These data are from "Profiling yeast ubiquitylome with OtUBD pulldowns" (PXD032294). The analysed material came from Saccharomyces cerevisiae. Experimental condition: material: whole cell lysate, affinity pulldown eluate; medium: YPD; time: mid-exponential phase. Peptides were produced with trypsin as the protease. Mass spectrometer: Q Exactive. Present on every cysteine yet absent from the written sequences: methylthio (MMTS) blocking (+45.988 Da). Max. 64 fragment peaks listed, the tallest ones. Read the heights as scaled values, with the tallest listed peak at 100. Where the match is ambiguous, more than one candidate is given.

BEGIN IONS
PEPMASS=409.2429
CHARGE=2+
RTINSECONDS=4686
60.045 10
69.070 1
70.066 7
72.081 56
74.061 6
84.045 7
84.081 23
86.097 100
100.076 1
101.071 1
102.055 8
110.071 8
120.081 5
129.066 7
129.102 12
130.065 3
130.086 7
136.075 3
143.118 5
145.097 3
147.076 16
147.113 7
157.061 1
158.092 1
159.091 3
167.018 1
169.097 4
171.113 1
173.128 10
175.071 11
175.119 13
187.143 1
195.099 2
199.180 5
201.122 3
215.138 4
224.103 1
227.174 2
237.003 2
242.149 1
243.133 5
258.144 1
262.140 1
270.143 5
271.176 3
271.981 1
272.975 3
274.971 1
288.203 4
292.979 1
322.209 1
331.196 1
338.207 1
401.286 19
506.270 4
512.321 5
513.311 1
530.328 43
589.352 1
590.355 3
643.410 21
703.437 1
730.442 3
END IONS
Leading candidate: SSIELLR
How sure: 99%
Next best: none close
Modifications: none
Calculated monoisotopic mass: 816.4705 Da
Precursor error: +0.9 ppm
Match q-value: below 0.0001
From protein: Phospholipid-transporting ATPase NEO1 (NEO1, P40527)
Measured neutral mass: 816.471 Da
Order not fixed by the main ion series: none
Peak identities: 60.045 a1, 84.045 imm(E-H2O), 86.097 imm(L/I), 102.055 imm(E), 147.076 a2, 157.061 b2-H2O, 158.092 y1-NH3, 173.128 SI-CO internal, 175.071 b2, 175.119 y1, 199.180 LL-CO internal, 201.122 SI internal, 215.138 IE-CO internal, 227.174 LL internal, 243.133 IE internal, 270.143 b3-H2O, 271.176 y2-NH3, 288.203 y2, 322.209 y5(2+), 401.286 y3, 512.321 y4-H2O, 530.328 y4, 643.410 y5, 730.442 y6